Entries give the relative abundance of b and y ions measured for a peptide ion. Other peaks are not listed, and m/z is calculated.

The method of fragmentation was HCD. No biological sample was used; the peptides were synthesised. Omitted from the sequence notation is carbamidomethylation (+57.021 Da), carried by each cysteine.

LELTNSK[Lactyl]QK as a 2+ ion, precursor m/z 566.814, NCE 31
147.113; 41 "y1"
243.134; 100 "b2"
275.171; 14 "y2"
338.685; 6 "y5++"
356.218; 7 "b3"
389.209; 28 "y6++"
475.287; 15 "y3"
562.320; 21 "y4"
658.341; 28 "b6"
676.362; 45 "y5"
777.410; 39 "y6"
858.457; 2 "b7"
890.494; 92 "y7"
1019.537; 4 "y8"

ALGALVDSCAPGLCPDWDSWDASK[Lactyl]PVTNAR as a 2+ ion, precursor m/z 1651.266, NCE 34
175.119; 7 "y1"
185.128; 7 "b2"
242.150; 20 "b3"
246.156; 5 "y2"
313.187; 21 "b4"
360.199; 7 "y3"
426.271; 20 "b5"
461.247; 21 "y4"
525.340; 6 "b6"
657.368; 100 "y6"
857.484; 16 "y7"
944.516; 16 "y8"
1015.553; 32 "y9"
1130.580; 19 "y10"
1316.659; 10 "y11"
1403.691; 20 "y12"
1518.718; 9 "y13"
1704.798; 10 "y14"
1916.877; 12 "y16"

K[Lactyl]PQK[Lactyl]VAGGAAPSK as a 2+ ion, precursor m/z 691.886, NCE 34
147.113; 19 "y1"
234.145; 17 "y2"
298.176; 19 "b2"
331.198; 100 "y3"
398.732; 2 "b6++"
402.235; 17 "y4"
426.235; 50 "b3"
427.243; 8 "b7++"
455.753; 4 "b8++"
473.272; 4 "y5"
491.272; 2 "b9++"
530.293; 5 "y6"
543.301; 4 "y11++"
587.315; 23 "y7"
591.828; 64 "y12++"
618.833; 1 "b12++"
626.351; 19 "b4"
658.352; 45 "y8"
725.419; 13 "b5"
757.420; 36 "y9"
796.456; 7 "b6"
853.478; 5 "b7"
910.499; 6 "b8"
957.536; 31 "y10"
981.536; 11 "b9"
1052.573; 15 "b10"
1085.595; 15 "y11"
1182.648; 25 "y12"
1236.658; 3 "b12"

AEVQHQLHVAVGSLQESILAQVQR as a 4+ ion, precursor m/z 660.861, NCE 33
175.119; 17 "y1"
201.087; 6 "b2"
265.656; 2 "y4++"
300.155; 2 "b3"
303.178; 11 "y2"
315.163; 1 "b8+++"
357.716; 2 "y6++"
402.246; 17 "y3"
428.214; 2 "b4"
452.905; 1 "b13+++"
472.241; 16 "b8++"
490.600; 1 "b14+++"
521.775; 17 "b9++"
530.305; 36 "y4"
557.294; 28 "b10++"
565.273; 3 "b5"
576.301; 3 "b16+++"
601.342; 88 "y5"
605.311; 1 "b17+++"
606.828; 24 "b11++"
635.339; 18 "b12++"
678.855; 39 "b13++"
693.331; 5 "b6"
714.426; 100 "y6"
735.397; 15 "b14++"
799.426; 30 "b15++"
806.416; 8 "b7"
827.510; 21 "y7"
863.947; 14 "b16++"
907.463; 12 "b17++"
914.542; 20 "y8"
943.474; 8 "b8"
1042.543; 9 "b9"
1043.584; 18 "y9"
1113.580; 10 "b10"
1212.648; 11 "b11"
1269.670; 3 "b12"
1356.702; 1 "b13"
1469.786; 3 "b14"

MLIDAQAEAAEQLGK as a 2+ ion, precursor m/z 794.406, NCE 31
147.113; 21 "y1"
204.134; 31 "y2"
245.132; 100 "b2"
317.218; 14 "y3"
358.216; 8 "b3"
423.222; 1 "y8++"
445.277; 14 "y4"
473.243; 15 "b4"
544.280; 9 "b5"
574.320; 12 "y5"
645.357; 15 "y6"
716.394; 22 "y7"
743.376; 8 "b7"
845.436; 18 "y8"
916.473; 34 "y9"
943.455; 1 "b9"
1014.492; 2 "b10"
1115.569; 40 "y11"
1230.596; 32 "y12"
1343.680; 13 "y13"
1384.678; 3 "b13"
1456.764; 5 "y14"

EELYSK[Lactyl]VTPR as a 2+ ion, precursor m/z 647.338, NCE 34
175.119; 23 "y1"
259.092; 45 "b2"
272.172; 27 "y2"
336.706; 2 "y5++"
372.177; 10 "b3"
373.219; 43 "y3"
380.222; 2 "y6++"
461.232; 1 "b7++"
461.753; 4 "y7++"
472.288; 28 "y4"
672.404; 26 "y5"
759.436; 100 "y6"
922.499; 79 "y7"
1035.583; 36 "y8"
1164.626; 1 "y9"

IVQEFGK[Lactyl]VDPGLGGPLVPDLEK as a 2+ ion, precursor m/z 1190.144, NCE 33
147.113; 6 "y1"
213.160; 7 "b2"
276.155; 4 "y2"
341.218; 16 "b3"
389.239; 11 "y3"
470.261; 10 "b4"
504.266; 4 "y4"
601.319; 100 "y5"
617.329; 6 "b5"
674.351; 3 "b6"
700.388; 11 "y6"
874.467; 7 "b7"
910.524; 7 "y8"
967.546; 8 "y9"
1024.567; 13 "y10"
1291.726; 37 "y13"
1406.753; 8 "y14"
1505.821; 5 "y15"

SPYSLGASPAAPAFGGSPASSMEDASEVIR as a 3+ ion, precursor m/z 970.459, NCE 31
175.119; 88 "y1"
185.092; 25 "b2"
288.203; 23 "y2"
302.177; 12 "y5++"
348.155; 13 "b3"
387.271; 23 "y3"
395.209; 1 "y7++"
516.314; 27 "y4"
548.271; 14 "b5"
603.346; 35 "y5"
605.293; 1 "b6"
674.383; 43 "y6"
676.330; 35 "b7"
696.327; 64 "y13++"
763.362; 20 "b8"
789.410; 28 "y7"
918.453; 51 "y8"
931.452; 32 "b10"
954.444; 17 "y19++"
989.962; 14 "y20++"
1002.489; 75 "b11"
1049.493; 38 "y9"
1117.523; 13 "y23++"
1136.525; 26 "y10"
1170.579; 9 "b13"
1181.553; 6 "y25++"
1223.557; 79 "y11"
1294.594; 26 "y12"
1317.647; 12 "b14"
1391.647; 100 "y13"
1411.669; 6 "y29++"
1431.690; 4 "b16"
1518.722; 2 "b17"
1592.722; 12 "y16"
1907.880; 3 "y19"

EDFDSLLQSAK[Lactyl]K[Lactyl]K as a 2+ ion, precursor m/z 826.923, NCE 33
147.113; 17 "y1"
245.077; 40 "b2"
347.229; 63 "y2"
392.145; 5 "b3"
507.172; 9 "b4"
547.345; 47 "y3"
594.204; 8 "b5"
618.382; 29 "y4"
705.414; 86 "y5"
707.288; 10 "b6"
820.372; 4 "b7"
833.473; 56 "y6"
946.557; 100 "y7"
1059.641; 24 "y8"
1146.673; 31 "y9"
1261.700; 23 "y10"
1408.768; 6 "y11"

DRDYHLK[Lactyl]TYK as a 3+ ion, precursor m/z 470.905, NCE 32
147.113; 100 "y1"
310.176; 15 "y2"
344.146; 43 "b5++"
362.716; 3 "y5++"
387.162; 65 "b3"
400.688; 5 "b6++"
411.224; 36 "y3"
431.245; 53 "y6++"
500.746; 37 "b7++"
512.777; 28 "y7++"
550.226; 53 "b4"
551.270; 50 "b8++"
570.290; 12 "y8++"
611.340; 47 "y4"
632.801; 8 "b9++"
687.284; 28 "b5"
724.424; 47 "y5"
800.369; 14 "b6"
1101.532; 2 "b8"

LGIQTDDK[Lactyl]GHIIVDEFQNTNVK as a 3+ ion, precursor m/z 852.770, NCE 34
147.113; 38 "y1"
171.113; 55 "b2"
246.181; 20 "y2"
284.197; 29 "b3"
360.224; 27 "y3"
412.255; 12 "b4"
425.725; 3 "y7++"
461.272; 34 "y4"
513.303; 4 "b5"
569.280; 16 "b10++"
575.315; 34 "y5"
625.822; 6 "b11++"
628.330; 3 "b6"
703.373; 26 "y6"
778.907; 10 "y13++"
807.418; 5 "y14++"
850.442; 34 "y7"
853.933; 17 "b15++"
907.476; 22 "y15++"
964.989; 18 "y16++"
979.484; 44 "y8"
1000.495; 3 "b9"
1022.503; 20 "y17++"
1073.027; 51 "y18++"
1094.511; 79 "y9"
1137.056; 15 "y19++"
1137.553; 54 "b10"
1193.580; 82 "y10"
1193.598; 82 "y20++"
1222.109; 18 "y21++"
1250.638; 10 "b11"
1306.664; 100 "y11"
1419.748; 37 "y12"
1556.807; 5 "y13"
1613.828; 10 "y14"

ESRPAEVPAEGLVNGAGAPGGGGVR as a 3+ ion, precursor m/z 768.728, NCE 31
175.119; 9 "y1"
217.082; 1 "b2"
271.140; 1 "b5++"
300.167; 10 "y7++"
335.685; 1 "y8++"
385.196; 1 "b7++"
388.230; 2 "y4"
433.722; 2 "b8++"
445.252; 1 "y5"
469.241; 4 "b9++"
502.273; 3 "y6"
533.762; 5 "b10++"
562.273; 16 "b11++"
599.326; 66 "y7"
618.815; 14 "b12++"
668.349; 1 "b13++"
670.315; 15 "b6"
684.355; 1 "y16++"
725.370; 2 "b14++"
727.385; 42 "y9"
753.881; 5 "b15++"
768.400; 88 "y18++"
769.384; 100 "b7"
789.400; 4 "b16++"
798.422; 6 "y10"
855.443; 28 "y11"
866.437; 2 "b8"
969.486; 35 "y12"
1066.516; 5 "b10"
1068.554; 13 "y13"
1123.538; 19 "b11"
1236.622; 10 "b12"
1238.660; 1 "y15"
1335.690; 3 "b13"
1438.740; 1 "y17"
1634.813; 1 "b17"
1705.850; 1 "b18"

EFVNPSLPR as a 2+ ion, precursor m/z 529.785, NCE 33
175.119; 19 "y1"
272.172; 14 "y2"
277.118; 27 "b2"
285.174; 17 "y5++"
342.195; 3 "y6++"
376.187; 3 "b3"
385.256; 6 "y3"
472.288; 10 "y4"
569.341; 100 "y5"
683.383; 51 "y6"
782.452; 28 "y7"
929.520; 1 "y8"

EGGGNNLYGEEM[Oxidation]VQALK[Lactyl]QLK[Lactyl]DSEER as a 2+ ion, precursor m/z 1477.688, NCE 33
175.119; 56 "y1"
520.236; 98 "y4"
835.379; 100 "y6"
948.463; 50 "y7"
1076.522; 60 "y8"
1276.638; 64 "y9"